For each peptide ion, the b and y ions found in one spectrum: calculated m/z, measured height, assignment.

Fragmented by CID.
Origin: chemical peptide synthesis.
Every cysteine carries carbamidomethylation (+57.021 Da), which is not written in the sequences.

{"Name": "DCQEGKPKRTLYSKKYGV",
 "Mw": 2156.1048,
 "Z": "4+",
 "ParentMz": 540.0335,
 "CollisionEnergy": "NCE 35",
 "peakList": {"175.108": [1, "y2"], "198.792": [1, "y5³⁺"], "227.803": [1, "y6³⁺"], "233.637": [1, "y4²⁺"], "297.684": [2, "y5²⁺"], "319.852": [1, "y8³⁺"], "341.200": [2, "y6²⁺"], "353.534": [1, "y9³⁺"], "359.645": [1, "b6²⁺"], "404.123": [1, "b3"], "405.568": [1, "y10³⁺"], "408.171": [1, "b7²⁺"], "422.732": [1, "y7²⁺"], "448.266": [3, "y11³⁺"], "472.219": [3, "b8²⁺"], "479.274": [2, "y8²⁺"], "480.617": [57, "y12³⁺"], "492.914": [4, "b12³⁺"], "533.166": [1, "b4"], "550.269": [1, "b9²⁺"], "564.623": [8, "b14³⁺"], "594.361": [7, "y5"], "600.793": [3, "b10²⁺"], "607.321": [13, "b15³⁺"], "607.848": [13, "y10²⁺"], "657.335": [4, "b11²⁺"], "661.675": [9, "b16³⁺"], "671.896": [7, "y11²⁺"], "718.282": [2, "b6"], "720.422": [100, "y12²⁺"], "738.867": [3, "b12²⁺"], "782.383": [4, "b13²⁺"], "784.470": [1, "y13²⁺"], "812.980": [6, "y14²⁺"], "815.335": [1, "b7"], "844.456": [6, "y7"], "846.430": [8, "b14²⁺"], "877.502": [2, "y15²⁺"], "910.478": [2, "b15²⁺"], "941.531": [1, "y16²⁺"], "943.430": [1, "b8"], "957.540": [1, "y8"], "1020.520": [1, "b17²⁺"], "1021.546": [1, "y17²⁺"], "1058.588": [1, "y9"], "1099.531": [1, "b9"], "1200.579": [1, "b10"], "1214.689": [1, "y10"], "1313.663": [1, "b11"], "1342.784": [1, "y11"], "1476.726": [1, "b12"]}}

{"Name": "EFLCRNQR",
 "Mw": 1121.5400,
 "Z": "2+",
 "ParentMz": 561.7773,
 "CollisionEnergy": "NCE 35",
 "peakList": {"175.119": [7, "y1"], "277.118": [6, "b2"], "287.164": [1, "y4²⁺"], "303.178": [5, "y2"], "353.671": [1, "b5²⁺"], "367.180": [3, "y5²⁺"], "390.202": [1, "b3"], "410.692": [1, "b6²⁺"], "417.220": [14, "y3"], "423.722": [5, "y6²⁺"], "474.721": [1, "b7²⁺"], "497.256": [100, "y7²⁺"], "550.233": [1, "b4"], "573.322": [1, "y4"], "706.334": [5, "b5"], "733.352": [1, "y5"], "820.377": [5, "b6"], "846.436": [2, "y6"], "948.436": [14, "b7"], "993.505": [1, "y7"]}}

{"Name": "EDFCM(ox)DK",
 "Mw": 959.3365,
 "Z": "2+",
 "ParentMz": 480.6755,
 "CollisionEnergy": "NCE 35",
 "peakList": {"147.113": [13, "y1"], "245.077": [12, "b2"], "262.140": [37, "y2"], "285.107": [4, "y4²⁺"], "358.641": [76, "y5²⁺"], "392.145": [6, "b3"], "409.175": [100, "y3"], "416.154": [5, "y6²⁺"], "552.176": [3, "b4"], "569.206": [64, "y4"], "699.211": [5, "b5"], "716.274": [26, "y5"], "814.238": [16, "b6"], "831.301": [11, "y6"]}}

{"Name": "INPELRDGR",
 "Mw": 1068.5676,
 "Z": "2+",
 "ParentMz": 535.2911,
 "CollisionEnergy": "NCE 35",
 "peakList": {"175.119": [1, "y1"], "228.134": [3, "b2"], "232.140": [54, "y2"], "252.138": [1, "y4²⁺"], "308.680": [8, "y5²⁺"], "325.187": [1, "b3"], "347.167": [3, "y3"], "373.201": [1, "y6²⁺"], "419.725": [1, "b7²⁺"], "421.728": [35, "y7²⁺"], "448.235": [1, "b8²⁺"], "454.230": [1, "b4"], "478.749": [7, "y8²⁺"], "503.268": [1, "y4"], "567.314": [1, "b5"], "616.353": [4, "y5"], "723.415": [3, "b6"], "745.395": [1, "y6"], "838.442": [100, "b7"], "842.448": [7, "y7"], "895.463": [2, "b8"], "956.491": [1, "y8"]}}

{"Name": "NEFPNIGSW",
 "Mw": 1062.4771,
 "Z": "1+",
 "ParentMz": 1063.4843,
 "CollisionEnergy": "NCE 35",
 "peakList": {"349.151": [1, "y3"], "391.161": [3, "b3"], "462.235": [3, "y4"], "488.214": [1, "b4"], "576.278": [1, "y5"], "602.257": [3, "b5"], "673.330": [100, "y6"], "715.341": [39, "b6"], "772.362": [7, "b7"], "820.399": [34, "y7"], "859.394": [13, "b8"], "949.441": [2, "y8"]}}

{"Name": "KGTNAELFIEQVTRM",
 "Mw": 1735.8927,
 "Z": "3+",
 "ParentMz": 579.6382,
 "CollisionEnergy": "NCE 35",
 "peakList": {"186.124": [1, "b2"], "201.111": [1, "b4²⁺"], "204.107": [1, "y3²⁺"], "236.629": [1, "b5²⁺"], "287.171": [1, "b3"], "301.151": [1, "b6²⁺"], "306.159": [5, "y2"], "317.671": [1, "y5²⁺"], "357.693": [1, "b7²⁺"], "382.192": [1, "y6²⁺"], "401.214": [1, "b4"], "407.207": [10, "y3"], "431.227": [2, "b8²⁺"], "438.734": [1, "y7²⁺"], "472.251": [1, "b5"], "487.769": [5, "b9²⁺"], "506.276": [5, "y4"], "512.268": [1, "y8²⁺"], "552.290": [8, "b10²⁺"], "568.810": [1, "y9²⁺"], "601.294": [1, "b6"], "616.320": [3, "b11²⁺"], "633.332": [1, "y10²⁺"], "634.334": [3, "y5"], "665.854": [10, "b12²⁺"], "714.378": [2, "b7"], "716.378": [15, "b13²⁺"], "725.872": [3, "y12²⁺"], "763.377": [3, "y6"], "794.428": [100, "b14²⁺"], "861.446": [4, "b8"], "876.461": [1, "y7"], "974.531": [2, "b9"], "1023.529": [1, "y8"], "1103.573": [1, "b10"], "1231.632": [1, "b11"]}}

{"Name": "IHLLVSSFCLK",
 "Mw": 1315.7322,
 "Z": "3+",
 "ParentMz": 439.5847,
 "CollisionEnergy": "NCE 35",
 "peakList": {"147.113": [3, "y1"], "239.163": [1, "b4²⁺"], "251.150": [3, "b2"], "260.197": [2, "y2"], "284.152": [11, "y4²⁺"], "288.697": [19, "b5²⁺"], "327.668": [45, "y5²⁺"], "332.213": [44, "b6²⁺"], "364.234": [3, "b3"], "371.184": [100, "y6²⁺"], "375.729": [21, "b7²⁺"], "420.228": [24, "y3"], "420.718": [24, "y7²⁺"], "449.263": [4, "b8²⁺"], "477.260": [22, "y8²⁺"], "477.318": [22, "b4"], "529.279": [3, "b9²⁺"], "533.802": [1, "y9²⁺"], "567.296": [56, "y4"], "576.387": [71, "b5"], "585.821": [6, "b10²⁺"], "602.331": [2, "y10²⁺"], "654.328": [38, "y5"], "663.419": [18, "b6"], "741.360": [33, "y6"], "750.451": [4, "b7"], "840.428": [1, "y7"], "897.519": [1, "b8"], "953.512": [1, "y8"], "1057.550": [1, "b9"]}}

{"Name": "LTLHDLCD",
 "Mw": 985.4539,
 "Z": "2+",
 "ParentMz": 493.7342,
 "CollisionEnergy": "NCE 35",
 "peakList": {"215.139": [6, "b2"], "233.145": [1, "b4²⁺"], "294.075": [34, "y2"], "328.223": [4, "b3"], "330.126": [1, "y5²⁺"], "347.200": [4, "b6²⁺"], "386.668": [1, "y6²⁺"], "407.159": [5, "y3"], "427.215": [100, "b7²⁺"], "437.192": [6, "y7²⁺"], "465.282": [15, "b4"], "522.186": [3, "y4"], "580.309": [9, "b5"], "659.245": [5, "y5"], "693.393": [57, "b6"], "772.329": [20, "y6"], "853.424": [40, "b7"], "873.377": [7, "y7"]}}

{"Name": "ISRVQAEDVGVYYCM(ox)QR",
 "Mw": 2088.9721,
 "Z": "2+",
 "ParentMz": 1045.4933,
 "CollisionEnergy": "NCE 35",
 "peakList": {"303.178": [1, "y2"], "357.224": [1, "b3"], "450.213": [1, "y3"], "450.233": [1, "b8²⁺"], "456.293": [1, "b4"], "528.278": [1, "b10²⁺"], "584.352": [2, "b5"], "596.268": [1, "y9²⁺"], "610.244": [1, "y4"], "653.781": [1, "y10²⁺"], "655.389": [2, "b6"], "659.344": [1, "b12²⁺"], "718.303": [1, "y11²⁺"], "753.821": [1, "y12²⁺"], "773.307": [2, "y5"], "784.431": [13, "b7"], "820.891": [1, "b14²⁺"], "867.385": [1, "y14²⁺"], "894.408": [1, "b15²⁺"], "899.458": [100, "b8"], "936.370": [5, "y6"], "945.435": [3, "y15²⁺"], "988.951": [1, "y16²⁺"], "998.527": [8, "b9"], "1035.439": [1, "y7"], "1055.548": [2, "b10"], "1092.460": [5, "y8"], "1154.616": [7, "b11"], "1191.529": [56, "y9"], "1306.555": [8, "y10"], "1317.680": [4, "b12"], "1435.598": [1, "y11"], "1480.743": [3, "b13"], "1506.635": [2, "y12"], "1634.694": [1, "y13"], "1640.774": [1, "b14"], "1733.762": [2, "y14"], "1787.809": [1, "b15"], "1915.868": [2, "b16"]}}

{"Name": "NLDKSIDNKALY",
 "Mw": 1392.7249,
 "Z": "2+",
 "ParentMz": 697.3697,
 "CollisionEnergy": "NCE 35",
 "peakList": {"228.134": [18, "b2"], "295.165": [17, "y2"], "336.190": [1, "b6²⁺"], "343.161": [9, "b3"], "366.202": [2, "y3"], "471.256": [7, "b4"], "494.297": [8, "y4"], "514.772": [6, "b9²⁺"], "526.293": [15, "y9²⁺"], "550.291": [40, "b10²⁺"], "558.288": [11, "b5"], "583.806": [28, "y10²⁺"], "606.833": [100, "b11²⁺"], "608.340": [64, "y5"], "640.348": [5, "y11²⁺"], "671.372": [15, "b6"], "723.367": [13, "y6"], "786.399": [55, "b7"], "836.451": [9, "y7"], "900.442": [10, "b8"], "923.483": [24, "y8"], "1028.537": [21, "b9"], "1051.578": [10, "y9"], "1099.574": [13, "b10"], "1166.605": [9, "y10"], "1212.658": [5, "b11"]}}

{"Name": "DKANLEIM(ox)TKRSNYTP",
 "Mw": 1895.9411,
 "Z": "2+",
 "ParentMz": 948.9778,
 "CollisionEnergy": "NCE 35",
 "peakList": {"315.166": [1, "b3"], "380.182": [1, "y3"], "429.209": [1, "b4"], "466.231": [1, "b8²⁺"], "483.754": [1, "y8²⁺"], "494.225": [1, "y4"], "542.293": [2, "b5"], "580.803": [1, "b10²⁺"], "613.814": [1, "y10²⁺"], "658.853": [1, "b11²⁺"], "671.336": [3, "b6"], "678.335": [1, "y11²⁺"], "702.369": [1, "b12²⁺"], "734.877": [1, "y12²⁺"], "737.358": [6, "y6"], "759.391": [2, "b13²⁺"], "784.420": [4, "b7"], "791.898": [2, "y13²⁺"], "827.417": [4, "y14²⁺"], "840.922": [17, "b14²⁺"], "865.453": [3, "y7"], "891.446": [100, "b15²⁺"], "891.464": [100, "y15²⁺"], "931.455": [9, "b8"], "966.500": [2, "y8"], "1032.503": [1, "b9"], "1113.536": [3, "y9"], "1160.598": [2, "b10"], "1226.620": [4, "y10"], "1316.699": [2, "b11"], "1355.662": [2, "y11"], "1403.731": [1, "b12"], "1468.746": [1, "y12"], "1517.774": [1, "b13"], "1582.789": [1, "y13"], "1653.827": [1, "y14"], "1680.837": [1, "b14"], "1781.885": [1, "b15"], "1781.921": [1, "y15"]}}